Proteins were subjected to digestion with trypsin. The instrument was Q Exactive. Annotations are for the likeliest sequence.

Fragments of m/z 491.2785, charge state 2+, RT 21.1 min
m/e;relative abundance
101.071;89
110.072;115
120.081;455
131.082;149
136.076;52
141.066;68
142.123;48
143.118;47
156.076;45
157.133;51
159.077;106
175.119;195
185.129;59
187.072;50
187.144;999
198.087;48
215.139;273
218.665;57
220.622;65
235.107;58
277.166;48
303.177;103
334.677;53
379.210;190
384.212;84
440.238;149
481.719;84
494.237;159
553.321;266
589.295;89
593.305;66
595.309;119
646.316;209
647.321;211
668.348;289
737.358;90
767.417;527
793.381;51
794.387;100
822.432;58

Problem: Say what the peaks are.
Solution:
y1 175.119
y3 303.177
y4 440.238
y4^2+ 220.622
y5 553.321
y5^2+ 277.166
y6 668.348
y6^2+ 334.677
y7 767.417
y7^2+ 384.212
b2 215.139
a2 187.144
int LHGA 379.210
imm(H) 110.072

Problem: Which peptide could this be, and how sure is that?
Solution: TIVDLHGAR, probability 99%